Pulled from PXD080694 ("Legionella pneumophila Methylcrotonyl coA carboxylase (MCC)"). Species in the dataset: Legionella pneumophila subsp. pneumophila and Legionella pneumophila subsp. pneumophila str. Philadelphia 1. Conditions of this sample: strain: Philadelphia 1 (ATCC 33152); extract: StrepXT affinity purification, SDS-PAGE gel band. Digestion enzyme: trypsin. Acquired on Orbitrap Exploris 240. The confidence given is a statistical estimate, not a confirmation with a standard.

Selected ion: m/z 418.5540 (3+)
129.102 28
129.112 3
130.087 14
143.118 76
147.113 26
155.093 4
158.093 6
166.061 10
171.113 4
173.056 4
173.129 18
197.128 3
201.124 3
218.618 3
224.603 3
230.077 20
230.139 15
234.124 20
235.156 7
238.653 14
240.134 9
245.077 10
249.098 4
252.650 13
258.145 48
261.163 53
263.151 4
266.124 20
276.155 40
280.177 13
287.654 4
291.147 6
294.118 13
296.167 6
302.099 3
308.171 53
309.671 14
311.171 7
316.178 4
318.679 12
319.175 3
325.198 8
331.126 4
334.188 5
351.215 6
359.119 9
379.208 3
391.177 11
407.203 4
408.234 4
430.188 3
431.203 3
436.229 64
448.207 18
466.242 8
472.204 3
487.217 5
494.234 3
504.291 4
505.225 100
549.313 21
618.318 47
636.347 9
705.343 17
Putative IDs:
  (cam)-IHQISLGGDEK - tentative
  IH(cam)QISLGGDEK - speculative
Organism: Legionella pneumophila | Measured neutral mass: 1252.640 Da
Marked peaks (best match): 129.10 (y1-H2O), 130.09 (y1-NH3), 143.12 (a1), 147.11 (y1), 171.11 (b1), 173.06 (internal GD), 173.13 (internal IS-CO), 201.12 (internal IS), 218.62 (b3 2+), 224.60 (y4 2+), 230.08 (internal GGD), 245.08 (internal DE), 258.15 (y2-H2O), 266.12 (internal HQ), 276.16 (y2), 280.18 (a2), 302.10 (internal GDE), 308.17 (b2), 309.67 (b5-H2O 2+), 318.68 (b5 2+), 359.12 (internal GGDE), 379.21 (internal HQI), 391.18 (y3), 408.23 (a3), 430.19 (y4-H2O), 436.23 (b3), 448.21 (y4), 466.24 (internal HQIS), 487.22 (y5-H2O), 505.23 (y5), 549.31 (b4), 636.35 (b5), 705.34 (y7)